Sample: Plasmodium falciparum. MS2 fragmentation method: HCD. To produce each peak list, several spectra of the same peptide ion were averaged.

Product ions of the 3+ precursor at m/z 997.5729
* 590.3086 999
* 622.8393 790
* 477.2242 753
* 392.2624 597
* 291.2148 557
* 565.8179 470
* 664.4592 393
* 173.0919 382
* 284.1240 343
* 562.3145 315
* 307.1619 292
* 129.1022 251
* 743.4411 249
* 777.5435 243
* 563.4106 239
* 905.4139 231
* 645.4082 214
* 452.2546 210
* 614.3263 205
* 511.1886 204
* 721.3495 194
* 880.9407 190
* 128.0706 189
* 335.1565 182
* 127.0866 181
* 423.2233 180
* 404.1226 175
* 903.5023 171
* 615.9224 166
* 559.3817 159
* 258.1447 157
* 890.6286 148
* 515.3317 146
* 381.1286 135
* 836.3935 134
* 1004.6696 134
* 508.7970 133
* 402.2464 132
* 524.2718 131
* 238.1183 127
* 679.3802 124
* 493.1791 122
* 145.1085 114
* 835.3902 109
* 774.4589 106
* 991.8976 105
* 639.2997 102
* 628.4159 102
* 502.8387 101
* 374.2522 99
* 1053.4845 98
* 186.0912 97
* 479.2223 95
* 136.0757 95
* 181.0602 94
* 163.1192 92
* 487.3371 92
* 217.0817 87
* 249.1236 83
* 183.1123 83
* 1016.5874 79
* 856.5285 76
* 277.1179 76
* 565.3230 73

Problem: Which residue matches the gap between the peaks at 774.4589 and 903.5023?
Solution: Gap of 129.0434 observed, consistent with residue mass 129.0426 for glutamate (E).

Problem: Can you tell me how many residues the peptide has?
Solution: Number of residues: 20.

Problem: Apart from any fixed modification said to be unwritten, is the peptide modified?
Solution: Yes. To be listed: an iTRAQ 4-plex tag on the N-terminus, an iTRAQ 4-plex tag on K1, carbamidomethylation on C10, an iTRAQ 4-plex tag on K19 and an iTRAQ 4-plex tag on K20.

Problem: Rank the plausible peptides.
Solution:
1. (itraq4)-K(itraq4)VEEELNNIC(cam)QDILNLLTK(itraq4)K(itraq4), 99%

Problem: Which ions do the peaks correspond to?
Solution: 145.11 whole tag | 291.21 y1 | 404.12 internal-C(cam)QD | 452.25 b5²⁺ | 487.34 internal-LTK(itraq4) | 502.84 y6²⁺ | 508.80 b6²⁺ | 559.38 y7²⁺ | 563.41 y2 | 565.82 b7²⁺ | 614.33 b8-NH3²⁺ | 615.92 y8²⁺ | 622.84 b8²⁺ | 664.46 y3 | 679.38 b9²⁺ | 774.46 b4 | 777.54 y4 | 880.94 b12²⁺ | 890.63 y5 | 903.50 b5 | 991.90 prec-NH3³⁺ | 1004.67 y6 | 1016.59 b6

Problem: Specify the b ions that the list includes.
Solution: b4, b5, b6, b7, b8, b9 and b12.

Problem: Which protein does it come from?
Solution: 14-3-3 protein I (14-3-3I, C0H4V6), residues 100 to 119.

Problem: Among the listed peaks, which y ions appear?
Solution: y1, y2, y3, y4, y5, y6, y7 and y8.

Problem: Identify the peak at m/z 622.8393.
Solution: Ion: b8²⁺. m/z: 622.8393. Corresponds to the first 8 residues (KVEEELNN), charge 2+.